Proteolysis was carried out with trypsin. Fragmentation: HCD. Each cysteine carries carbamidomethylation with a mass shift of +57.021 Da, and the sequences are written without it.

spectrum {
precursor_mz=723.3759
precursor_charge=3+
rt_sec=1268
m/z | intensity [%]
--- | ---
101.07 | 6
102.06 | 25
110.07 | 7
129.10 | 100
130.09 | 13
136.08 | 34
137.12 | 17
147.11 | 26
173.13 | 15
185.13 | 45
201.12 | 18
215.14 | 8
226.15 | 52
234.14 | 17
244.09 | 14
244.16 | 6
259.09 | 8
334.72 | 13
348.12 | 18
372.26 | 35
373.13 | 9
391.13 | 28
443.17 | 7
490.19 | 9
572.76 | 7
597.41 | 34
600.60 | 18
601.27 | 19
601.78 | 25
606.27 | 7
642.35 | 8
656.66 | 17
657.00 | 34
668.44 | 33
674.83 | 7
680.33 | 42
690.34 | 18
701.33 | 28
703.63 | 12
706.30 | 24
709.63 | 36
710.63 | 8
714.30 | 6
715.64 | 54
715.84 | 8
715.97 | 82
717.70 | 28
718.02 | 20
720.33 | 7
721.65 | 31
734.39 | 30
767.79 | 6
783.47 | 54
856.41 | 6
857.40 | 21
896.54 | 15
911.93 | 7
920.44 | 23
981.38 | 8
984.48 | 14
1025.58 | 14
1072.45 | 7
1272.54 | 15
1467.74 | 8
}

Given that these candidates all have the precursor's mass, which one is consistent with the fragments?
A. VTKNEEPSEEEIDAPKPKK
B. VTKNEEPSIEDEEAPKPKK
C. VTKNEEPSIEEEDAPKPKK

A

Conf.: 0.99
Peaks accounted for: 102.06: immonium E; 129.10: y1-H2O; 130.09: y1-NH3; 147.11: y1; 173.13: a2; 201.12: b2; 334.72: y6²⁺; 372.26: y3; 373.13: internal-NEE; 443.17: internal-EEPS; 597.41: y5; 642.35: y11²⁺; 656.66: y17³⁺; 668.44: y6; 717.70: parent-NH3³⁺; 734.39: y13²⁺; 783.47: y7; 896.54: y8; 911.93: y16-NH3²⁺; 920.44: y16²⁺; 1025.58: y9; 1272.54: b11; 1467.74: y13